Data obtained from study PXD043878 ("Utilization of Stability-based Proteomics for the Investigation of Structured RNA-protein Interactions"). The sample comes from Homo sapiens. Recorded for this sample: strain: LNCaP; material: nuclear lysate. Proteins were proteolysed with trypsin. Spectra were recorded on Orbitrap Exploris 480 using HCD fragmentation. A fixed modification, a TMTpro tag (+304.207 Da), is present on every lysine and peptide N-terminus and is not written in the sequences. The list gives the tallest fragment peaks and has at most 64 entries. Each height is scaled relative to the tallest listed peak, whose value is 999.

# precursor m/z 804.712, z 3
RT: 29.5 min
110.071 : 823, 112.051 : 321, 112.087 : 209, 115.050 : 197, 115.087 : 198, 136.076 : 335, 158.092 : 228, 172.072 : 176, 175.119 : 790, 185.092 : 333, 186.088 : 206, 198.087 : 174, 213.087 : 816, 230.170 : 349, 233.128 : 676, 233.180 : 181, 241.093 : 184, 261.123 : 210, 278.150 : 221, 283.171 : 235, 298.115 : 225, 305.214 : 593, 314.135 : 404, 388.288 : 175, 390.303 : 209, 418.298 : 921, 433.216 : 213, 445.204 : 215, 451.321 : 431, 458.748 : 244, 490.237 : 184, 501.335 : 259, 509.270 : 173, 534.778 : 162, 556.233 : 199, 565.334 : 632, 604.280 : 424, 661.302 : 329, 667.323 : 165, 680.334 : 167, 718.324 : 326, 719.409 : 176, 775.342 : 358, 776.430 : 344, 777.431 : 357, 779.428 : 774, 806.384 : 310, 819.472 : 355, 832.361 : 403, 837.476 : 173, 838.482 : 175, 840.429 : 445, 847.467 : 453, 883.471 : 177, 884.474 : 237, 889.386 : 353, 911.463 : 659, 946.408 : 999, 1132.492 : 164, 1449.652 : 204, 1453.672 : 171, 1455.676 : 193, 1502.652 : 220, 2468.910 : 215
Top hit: M[+15.9949]GGGGAM[+15.9949]NMGDPYGSGGQK, probability 50%; alternatively M[+15.9949]GGGGAMNM[+15.9949]GDPYGSGGQK, probability 10%; alternatively something unlisted, probability 40%
Too few site-determining ions to place the modification firmly.
Assignments (best match): y1 at 451.321; y6 at 837.476; b2 at 509.270; b5 at 680.334; y6-H2O at 819.472; imm. Y at 136.076; tag ion at 305.214; y6 13C at 838.482